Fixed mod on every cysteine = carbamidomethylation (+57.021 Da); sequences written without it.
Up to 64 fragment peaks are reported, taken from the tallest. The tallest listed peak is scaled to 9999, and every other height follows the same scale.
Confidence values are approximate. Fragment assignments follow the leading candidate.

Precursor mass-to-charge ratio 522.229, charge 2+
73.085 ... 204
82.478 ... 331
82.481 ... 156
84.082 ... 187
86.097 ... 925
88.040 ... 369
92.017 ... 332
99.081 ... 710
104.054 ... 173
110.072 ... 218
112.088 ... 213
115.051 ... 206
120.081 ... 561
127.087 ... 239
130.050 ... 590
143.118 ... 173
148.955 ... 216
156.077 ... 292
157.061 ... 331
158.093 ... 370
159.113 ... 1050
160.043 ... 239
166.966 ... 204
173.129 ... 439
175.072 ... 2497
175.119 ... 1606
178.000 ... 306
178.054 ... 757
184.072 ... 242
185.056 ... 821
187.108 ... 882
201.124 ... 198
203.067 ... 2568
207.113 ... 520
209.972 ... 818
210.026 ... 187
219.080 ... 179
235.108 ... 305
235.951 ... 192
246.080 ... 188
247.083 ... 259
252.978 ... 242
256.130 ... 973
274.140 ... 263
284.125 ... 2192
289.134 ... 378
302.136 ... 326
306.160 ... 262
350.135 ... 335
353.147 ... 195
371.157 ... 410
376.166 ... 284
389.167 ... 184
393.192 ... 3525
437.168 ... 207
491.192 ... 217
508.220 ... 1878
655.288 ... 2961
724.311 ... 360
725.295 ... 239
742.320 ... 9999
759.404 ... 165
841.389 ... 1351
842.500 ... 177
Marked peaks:
175.119: y1+
306.160: y2+
393.192: y3+
508.220: y4+
655.288: y5+
742.320: y6+
841.389: y7+
203.067: b2+
302.136: b3+
389.167: b4+
158.093: y1-NH3+
289.134: y2-NH3+
376.166: y3-NH3+
491.192: y4-NH3+
724.311: y6-H2O+
725.295: y6-NH3+
185.056: b2-H2O+
284.125: b3-H2O+
371.157: b4-H2O+
88.040: a1+
175.072: a2+
274.140: a3+
159.113: int. SV-CO
187.108: int. SV
207.113: int. SF-CO
219.080: int. SM
235.108: int. SF
350.135: int. SFD
437.168: int. SFDS
104.054: immonium M
112.088: immonium R-NH3
120.081: immonium F
Match: DSVSFDSMR
How sure: almost certain, 99%
Modifications: none
Molecular formula: C42H66N12O17S
Calculated monoisotopic mass: 1042.4390 Da
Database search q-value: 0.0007
Protein match: DNA-directed RNA polymerase subunit beta' (rpoC, A0A0S4KU45)
Protein positions: 13-21
Taxon: Candidatus Nitrospira
Measured neutral mass: 1042.443 Da
Order not fixed by the main ion series: D1-S2

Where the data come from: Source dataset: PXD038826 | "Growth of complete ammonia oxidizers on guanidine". The sample material stems from Candidatus Nitrospira inopinata. Proteins were digested with trypsin. The instrument was Q Exactive HF, and the fragmentation method was HCD.